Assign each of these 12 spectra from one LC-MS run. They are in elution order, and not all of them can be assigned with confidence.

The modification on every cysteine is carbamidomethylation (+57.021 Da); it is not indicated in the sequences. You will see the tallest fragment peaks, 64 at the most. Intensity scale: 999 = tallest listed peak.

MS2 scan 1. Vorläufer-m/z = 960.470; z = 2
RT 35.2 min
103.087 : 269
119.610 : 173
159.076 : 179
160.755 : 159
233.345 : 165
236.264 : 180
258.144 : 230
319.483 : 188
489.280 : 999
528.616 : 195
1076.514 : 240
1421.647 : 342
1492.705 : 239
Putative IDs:
  SAVVAAGGGSSGQVTSN[Deamidated]GSIGR: 90%
Identified fragments:
159.076,b2
258.144,b3
489.280,y5
1076.514,y11
1421.647,y16
1492.705,y17

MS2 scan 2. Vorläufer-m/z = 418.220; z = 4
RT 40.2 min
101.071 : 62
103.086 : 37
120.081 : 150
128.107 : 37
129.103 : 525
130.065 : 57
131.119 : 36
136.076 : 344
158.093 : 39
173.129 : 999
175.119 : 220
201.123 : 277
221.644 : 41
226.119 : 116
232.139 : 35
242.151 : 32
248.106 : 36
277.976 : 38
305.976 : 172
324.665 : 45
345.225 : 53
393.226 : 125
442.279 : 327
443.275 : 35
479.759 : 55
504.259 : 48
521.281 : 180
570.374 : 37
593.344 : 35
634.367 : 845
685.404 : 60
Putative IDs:
  TGKGWYQYDKPLGR selected as M+1: 99%
Identified fragments:
101.071,immonium Q
136.076,immonium Y
158.093,y1-NH3
175.119,y1
221.644,y4(2+)
232.139,y2
345.225,y3
442.279,y4
479.759,y8-H2O(2+)
504.259,y12(3+)
570.374,y5
685.404,y6

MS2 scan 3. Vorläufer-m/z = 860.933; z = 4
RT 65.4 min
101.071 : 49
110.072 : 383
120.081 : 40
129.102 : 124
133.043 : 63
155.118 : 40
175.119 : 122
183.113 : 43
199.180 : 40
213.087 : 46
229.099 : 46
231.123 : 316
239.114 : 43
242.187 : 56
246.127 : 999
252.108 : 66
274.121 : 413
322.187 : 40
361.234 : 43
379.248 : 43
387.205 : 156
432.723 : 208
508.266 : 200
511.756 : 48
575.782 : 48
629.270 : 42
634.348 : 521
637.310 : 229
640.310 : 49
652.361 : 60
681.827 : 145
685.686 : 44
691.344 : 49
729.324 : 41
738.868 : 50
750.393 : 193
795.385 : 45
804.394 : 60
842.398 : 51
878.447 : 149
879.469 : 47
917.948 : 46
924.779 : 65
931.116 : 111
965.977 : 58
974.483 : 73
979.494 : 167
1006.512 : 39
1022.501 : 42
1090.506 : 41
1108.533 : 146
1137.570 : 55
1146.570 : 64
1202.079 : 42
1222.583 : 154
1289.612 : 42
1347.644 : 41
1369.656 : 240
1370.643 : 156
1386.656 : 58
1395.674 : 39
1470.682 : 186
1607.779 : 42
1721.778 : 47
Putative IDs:
  CIIKHPN[Deamidated]GTQETILLNHTFNETQIEWFR: 95%
Identified fragments:
101.071,immonium Q
110.072,immonium H
120.081,immonium F
133.043,a1
175.119,y1
213.087,int(PN[Deamidated])
239.114,int(HT)
242.187,int(IK)
246.127,a2
252.108,int(NH)
274.121,b2
322.187,y2
387.205,b3
432.723,b7(2+)
508.266,y3
511.756,b9(2+)
575.782,b10(2+)
634.348,b5-H2O
637.310,y4
640.310,b11(2+)
652.361,b5
681.827,b12-H2O(2+)
738.868,b13-NH3(2+)
750.393,y5
795.385,y12-H2O(2+)
804.394,y12(2+)
878.447,y6
917.948,y14(2+)
965.977,y15-NH3(2+)
974.483,y15(2+)
979.494,y7
1022.501,b9
1108.533,y8
1137.570,y18-NH3(2+)
1222.583,y9
1369.656,y10
1386.656,y23-NH3(2+)
1470.682,y11
1607.779,y12
1721.778,y13

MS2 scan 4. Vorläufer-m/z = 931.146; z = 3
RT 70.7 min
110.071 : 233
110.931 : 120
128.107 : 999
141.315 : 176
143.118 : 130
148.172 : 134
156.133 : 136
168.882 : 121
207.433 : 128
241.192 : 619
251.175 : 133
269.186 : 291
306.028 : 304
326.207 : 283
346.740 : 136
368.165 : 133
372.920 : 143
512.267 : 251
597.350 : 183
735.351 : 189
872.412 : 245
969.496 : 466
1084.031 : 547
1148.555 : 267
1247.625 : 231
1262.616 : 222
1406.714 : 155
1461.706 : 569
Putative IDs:
  [Acetyl]-ILGEGIAASPEHIDVVYLHGYGWPR: 40%
Identified fragments:
110.071,immonium H
128.107,a1
241.192,a2
251.175,b2-H2O
269.186,b2
326.207,b3
512.267,b5
735.351,y6
872.412,y7
1084.031,y19(2+)
1148.555,y9
1247.625,y10
1461.706,y12

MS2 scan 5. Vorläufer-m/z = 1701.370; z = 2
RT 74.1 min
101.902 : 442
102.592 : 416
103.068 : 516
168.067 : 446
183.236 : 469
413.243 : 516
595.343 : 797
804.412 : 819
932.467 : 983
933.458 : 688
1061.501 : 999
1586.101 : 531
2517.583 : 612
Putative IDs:
  LVAEVSLQNPLPVALEGCTFTVEGAGLTEEQK selected as M+2: 35%
  LVAEVSLQN[Deamidated]PLPVALEGCTFTVEGAGLTEEQK selected as M+1: 15%
  LVAEVSLQ[Deamidated]NPLPVALEGCTFTVEGAGLTEEQK selected as M+1: 5%
Identified fragments (first sequence):
413.243,b4
804.412,y7
932.467,y9
1061.501,y10

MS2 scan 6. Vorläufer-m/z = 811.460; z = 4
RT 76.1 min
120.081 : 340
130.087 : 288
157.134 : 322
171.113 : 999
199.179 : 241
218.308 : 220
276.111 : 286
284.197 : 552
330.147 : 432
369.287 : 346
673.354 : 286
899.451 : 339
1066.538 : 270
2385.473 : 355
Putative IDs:
  VAIGIIVGHIQASVPASSPVMEQVLLSLVEGK selected as M+1: 50%
  VAIGIIVGHIQASVPASSPVMEQ[Deamidated]VLLSLVEGK: 5%
Identified fragments (first sequence):
130.087,y1-NH3
171.113,b2
284.197,b3

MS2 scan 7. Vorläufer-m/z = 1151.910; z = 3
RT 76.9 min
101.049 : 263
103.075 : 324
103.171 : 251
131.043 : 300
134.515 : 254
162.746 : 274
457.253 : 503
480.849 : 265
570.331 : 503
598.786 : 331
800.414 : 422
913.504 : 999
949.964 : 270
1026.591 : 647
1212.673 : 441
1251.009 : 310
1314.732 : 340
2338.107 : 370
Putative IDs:
  QMDCNWELHKEVGTTPIVTWLLTEIPAGGR selected as M+2: 45%
  QMDCN[Deamidated]WELHKEVGTTPIVTWLLTEIPAGGR selected as M+1: 10%
Identified fragments (first sequence):
457.253,y5
570.331,y6
800.414,y8
913.504,y9
1026.591,y10
1212.673,y11

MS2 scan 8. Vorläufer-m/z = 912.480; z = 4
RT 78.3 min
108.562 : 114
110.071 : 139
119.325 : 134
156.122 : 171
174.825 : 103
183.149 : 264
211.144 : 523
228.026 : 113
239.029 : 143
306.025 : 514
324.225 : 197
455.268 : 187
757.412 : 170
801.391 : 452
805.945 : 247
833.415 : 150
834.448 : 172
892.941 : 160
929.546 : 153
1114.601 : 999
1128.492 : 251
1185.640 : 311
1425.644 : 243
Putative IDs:
  TTNSFHLPDDPSIPIIMVGPGTGIAPFIGFLQHR selected as M+1: 60%
Identified fragments:
110.071,immonium H
183.149,int(LP-CO)
211.144,int(LP)
324.225,int(IPI)
455.268,int(PIIM)
757.412,y6
801.391,b7
805.945,y15(2+)
834.448,y16(2+)
1114.601,y9
1128.492,b10
1185.640,y10
1425.644,b13

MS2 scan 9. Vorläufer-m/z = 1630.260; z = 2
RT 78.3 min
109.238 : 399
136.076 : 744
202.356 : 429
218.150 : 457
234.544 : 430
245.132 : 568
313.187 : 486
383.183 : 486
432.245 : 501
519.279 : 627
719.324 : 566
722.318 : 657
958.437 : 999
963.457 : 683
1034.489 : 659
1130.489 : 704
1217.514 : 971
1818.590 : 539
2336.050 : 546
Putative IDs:
  MLYDQAQLAVAYSQAFQLSGDEFYSDVAK selected as M+1: 40%
  MLYDQAQLAVAYSQ[Deamidated]AFQLSGDEFYSDVAK: 30%
  MLYDQAQLAVAYSQAFQ[Deamidated]LSGDEFYSDVAK: 20%
Identified fragments (first sequence):
136.076,immonium Y
218.150,y2
245.132,b2
313.187,int(AQL)
432.245,y4
519.279,y5
722.318,b6
958.437,y8
963.457,b8
1034.489,b9
1130.489,y10
1217.514,y11

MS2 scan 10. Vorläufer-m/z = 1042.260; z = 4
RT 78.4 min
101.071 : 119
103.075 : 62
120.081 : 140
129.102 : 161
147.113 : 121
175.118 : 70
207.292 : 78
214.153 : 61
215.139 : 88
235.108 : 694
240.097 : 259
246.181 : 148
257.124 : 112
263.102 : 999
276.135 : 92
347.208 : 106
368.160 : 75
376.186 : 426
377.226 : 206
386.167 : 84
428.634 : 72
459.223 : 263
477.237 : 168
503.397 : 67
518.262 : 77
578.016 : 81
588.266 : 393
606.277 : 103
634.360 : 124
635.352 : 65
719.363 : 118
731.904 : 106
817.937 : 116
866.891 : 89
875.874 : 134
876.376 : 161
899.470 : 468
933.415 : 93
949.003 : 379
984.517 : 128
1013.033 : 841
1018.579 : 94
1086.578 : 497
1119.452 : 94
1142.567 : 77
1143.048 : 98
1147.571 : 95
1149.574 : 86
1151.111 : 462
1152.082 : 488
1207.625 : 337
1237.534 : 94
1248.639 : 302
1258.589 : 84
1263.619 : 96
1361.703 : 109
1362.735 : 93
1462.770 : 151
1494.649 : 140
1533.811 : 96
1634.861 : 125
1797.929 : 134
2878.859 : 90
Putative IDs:
  DFITEICKDDQEQQLEFGAVYTATITEIRDTGVMVK selected as M+2: 80%
  DFITEICKDDQEQQ[Deamidated]LEFGAVYTATITEIRDTGVMVK selected as M+1: 10%
  DFITEICKDDQEQ[Deamidated]QLEFGAVYTATITEIRDTGVMVK selected as M+1: 10%
Identified fragments (first sequence):
101.071,immonium Q
120.081,immonium F
129.102,y1-H2O
147.113,y1
215.139,int(IT)
235.108,a2
246.181,y2
257.124,int(QQ)
263.102,b2
276.135,int(FGA)
376.186,b3
377.226,y3
386.167,int(QEQ)
459.223,b4-H2O
477.237,b4
518.262,int(QLEF)
588.266,b5-H2O
606.277,b5
634.360,y6
719.363,b6
731.904,y13(2+)
817.937,y15(2+)
866.891,b14-H2O(2+)
875.874,b14(2+)
876.376,b14(2+) 13C
899.470,y16(2+)
949.003,y17(2+)
984.517,y18(2+)
1013.033,y19(2+)
1018.579,y9
1086.578,y20(2+)
1142.567,y21-NH3(2+)
1151.111,y21(2+)
1207.625,y22(2+)
1237.534,b10
1248.639,y11
1263.619,y33(3+)
1462.770,y13
1494.649,b12
1533.811,y14
1634.861,y15
1797.929,y16

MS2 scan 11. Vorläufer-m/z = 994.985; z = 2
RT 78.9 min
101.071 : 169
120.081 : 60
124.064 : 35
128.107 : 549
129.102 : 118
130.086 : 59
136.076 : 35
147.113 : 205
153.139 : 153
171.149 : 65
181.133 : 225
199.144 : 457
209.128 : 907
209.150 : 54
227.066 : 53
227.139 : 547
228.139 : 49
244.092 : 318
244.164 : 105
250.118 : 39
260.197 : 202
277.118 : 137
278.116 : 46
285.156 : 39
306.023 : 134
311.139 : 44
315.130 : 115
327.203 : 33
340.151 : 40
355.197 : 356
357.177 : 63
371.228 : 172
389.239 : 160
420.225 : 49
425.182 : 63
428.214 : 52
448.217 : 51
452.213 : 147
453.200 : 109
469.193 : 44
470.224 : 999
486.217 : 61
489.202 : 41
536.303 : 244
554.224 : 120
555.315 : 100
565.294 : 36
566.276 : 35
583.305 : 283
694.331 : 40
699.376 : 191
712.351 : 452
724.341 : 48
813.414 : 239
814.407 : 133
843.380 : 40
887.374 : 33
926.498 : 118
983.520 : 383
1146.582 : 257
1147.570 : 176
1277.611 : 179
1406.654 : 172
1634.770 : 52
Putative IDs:
  [Acetyl]-IAQDLEMYGINYFEIK: 80%
Identified fragments:
101.071,immonium Q
120.081,immonium F
128.107,a1
129.102,y1-H2O
130.086,y1-NH3
136.076,immonium Y
147.113,y1
199.144,a2
209.128,b2-H2O
227.139,b2
244.092,int(QD)
260.197,y2
277.118,int(FE)
285.156,int(GIN)
311.139,int(YF)
315.130,int(AQD)
327.203,a3
355.197,b3
357.177,int(QDL)
371.228,y3-H2O
389.239,y3
425.182,int(NYF)
428.214,int(AQDL)
448.217,int(YGIN)
452.213,b4-H2O
453.200,b4-NH3
470.224,b4
486.217,int(QDLE)
489.202,int(DLEM)
536.303,y4
554.224,int(NYFE)
555.315,a5
565.294,b5-H2O
566.276,b5-NH3
583.305,b5
699.376,y5
712.351,b6
813.414,y6
926.498,y7
983.520,y8
1146.582,y9
1277.611,y10
1406.654,y11
1634.770,y13

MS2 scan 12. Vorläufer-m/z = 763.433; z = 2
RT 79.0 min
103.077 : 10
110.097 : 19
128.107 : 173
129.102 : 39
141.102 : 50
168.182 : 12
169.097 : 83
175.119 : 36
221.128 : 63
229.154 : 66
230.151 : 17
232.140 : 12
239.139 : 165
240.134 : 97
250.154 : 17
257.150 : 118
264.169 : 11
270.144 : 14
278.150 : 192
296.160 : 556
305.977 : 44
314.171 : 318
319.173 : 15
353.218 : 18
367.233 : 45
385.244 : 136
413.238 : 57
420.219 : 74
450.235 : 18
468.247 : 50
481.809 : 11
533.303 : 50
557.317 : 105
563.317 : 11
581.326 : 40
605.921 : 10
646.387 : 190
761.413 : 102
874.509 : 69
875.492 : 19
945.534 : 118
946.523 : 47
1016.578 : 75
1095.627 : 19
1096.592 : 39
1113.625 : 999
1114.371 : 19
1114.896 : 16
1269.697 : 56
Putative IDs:
  [Acetyl]-LTGVPAALDLITSGR: 85%
Identified fragments:
128.107,a1
141.102,int(PA-CO)
169.097,int(PA)
175.119,y1
229.154,a2
232.140,y2
239.139,b2-H2O
240.134,int(PAA)
257.150,b2
296.160,b3-H2O
314.171,b3
319.173,y3
353.218,int(PAAL)
385.244,a4
413.238,b4
420.219,y4
468.247,int(PAALD)
533.303,y5
557.317,y11(2+)
563.317,b6-H2O
581.326,b6
646.387,y6
761.413,y7
945.534,y9
1016.578,y10
1096.592,y11-NH3
1113.625,y11

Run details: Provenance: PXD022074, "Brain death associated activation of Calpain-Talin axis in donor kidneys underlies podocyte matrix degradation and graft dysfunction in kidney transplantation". The sample derives from Homo sapiens. Conditions of this sample: run type: fraction series; material: kidney cortex biopsy, pooled; fraction: gel slice 09. The proteins had been digested by trypsin. The mass spectrometer was Q Exactive HF.